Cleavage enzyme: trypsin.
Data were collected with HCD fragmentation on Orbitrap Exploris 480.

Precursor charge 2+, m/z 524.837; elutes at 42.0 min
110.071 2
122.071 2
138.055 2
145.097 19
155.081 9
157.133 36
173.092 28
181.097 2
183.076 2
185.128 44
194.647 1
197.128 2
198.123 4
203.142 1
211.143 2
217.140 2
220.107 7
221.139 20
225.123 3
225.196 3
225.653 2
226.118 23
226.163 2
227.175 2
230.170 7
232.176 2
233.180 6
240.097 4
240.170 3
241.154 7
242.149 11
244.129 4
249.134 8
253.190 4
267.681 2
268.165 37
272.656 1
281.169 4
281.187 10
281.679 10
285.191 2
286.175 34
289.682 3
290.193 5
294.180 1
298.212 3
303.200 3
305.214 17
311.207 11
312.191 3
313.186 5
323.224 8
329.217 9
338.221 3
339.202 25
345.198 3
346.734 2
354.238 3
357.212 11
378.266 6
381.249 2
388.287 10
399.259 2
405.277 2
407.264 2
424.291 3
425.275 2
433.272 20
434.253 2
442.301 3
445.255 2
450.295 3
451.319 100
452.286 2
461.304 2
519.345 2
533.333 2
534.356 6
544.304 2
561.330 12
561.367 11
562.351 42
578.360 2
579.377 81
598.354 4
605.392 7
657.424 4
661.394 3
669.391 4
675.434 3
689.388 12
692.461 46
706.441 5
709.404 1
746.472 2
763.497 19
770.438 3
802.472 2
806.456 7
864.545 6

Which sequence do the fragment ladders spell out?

Neutral mass 1047.659 Da (precursor m/z 524.837, 2+).

We read the y series from the C-terminus, starting from water plus a proton (19.018):
y1 451.319: +432.301 = K(+304.21)
y2 579.377: +128.058 = Q
y3 692.461: +113.084 = L/I
y4 763.497: +71.036 = A
y5 864.545: +101.048 = T
Step from the last y ion to MH+: 184.12 = a gap (could be A + L/I, in either order)

Reading from the N-terminal end, the b series starts at a proton (1.007):
b2 185.128: +184.121 = a gap (could be A + L/I, in either order)
b3 286.175: +101.047 = T
b4 357.212: +71.037 = A
b6 598.354: +241.142 = a gap (could be L/I + Q, in either order)
Step from the final b ion to the whole peptide (MH+ - H2O): 432.30 = K(+304.21)

The steps fix [184.121 Da]TALQK[+304.2071], where a mass stands for residues that they leave open. Each L may be isoleucine.

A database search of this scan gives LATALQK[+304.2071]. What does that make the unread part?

184.121 = LA (calculated 184.121)
Total: 1047.661 Da calculated, 1047.659 Da from the precursor.

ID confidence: 98%
Peaks accounted for:
451.319: y_1+
579.377: y_2+
692.461: y_3+
763.497: y_4+
864.545: y_5+
185.128: b_2+
286.175: b_3+
357.212: b_4+
598.354: b_6+
561.367: y_2-H2O+
562.351: y_2-NH3+
675.434: y_3-NH3+
746.472: y_4-NH3+
268.165: b_3-H2O+
339.202: b_4-H2O+
452.286: b_5-H2O+
157.133: a_2+
329.217: a_4+
145.097: int AT-CO
155.081: int AT-H2O
173.092: int AT
226.118: int ATA-H2O
242.149: int LQ
244.129: int ATA
313.186: int ALQ
305.214: intact tag